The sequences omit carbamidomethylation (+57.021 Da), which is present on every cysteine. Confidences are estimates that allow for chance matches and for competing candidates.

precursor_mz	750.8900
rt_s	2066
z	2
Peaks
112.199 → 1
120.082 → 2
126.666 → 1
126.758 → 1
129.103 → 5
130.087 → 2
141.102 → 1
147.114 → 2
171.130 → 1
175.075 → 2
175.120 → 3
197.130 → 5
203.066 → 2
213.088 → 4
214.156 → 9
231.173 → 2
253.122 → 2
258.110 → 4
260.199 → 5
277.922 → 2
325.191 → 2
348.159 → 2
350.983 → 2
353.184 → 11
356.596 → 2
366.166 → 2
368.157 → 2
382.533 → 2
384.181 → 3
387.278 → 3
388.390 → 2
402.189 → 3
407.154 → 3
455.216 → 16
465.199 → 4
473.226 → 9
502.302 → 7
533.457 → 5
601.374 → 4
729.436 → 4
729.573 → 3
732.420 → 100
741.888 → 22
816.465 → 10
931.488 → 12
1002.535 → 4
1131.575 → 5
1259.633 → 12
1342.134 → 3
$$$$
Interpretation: QLQEADSQVDLVR (almost certain)
PTMs: none; Formula: C62H105N19O24
Annotation: precursor-H2O++ = 741.888, y8 = 931.488, y11 = 1259.633, b3-NH3 = 353.184, y7 = 816.465, a2 = 214.156, y4 = 502.302, y10 = 1131.575, y9 = 1002.535, y5 = 601.374, y6 = 729.436, y1 = 175.120, y3 = 387.278

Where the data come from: The sample comes from Homo sapiens. The fragments were produced by HCD.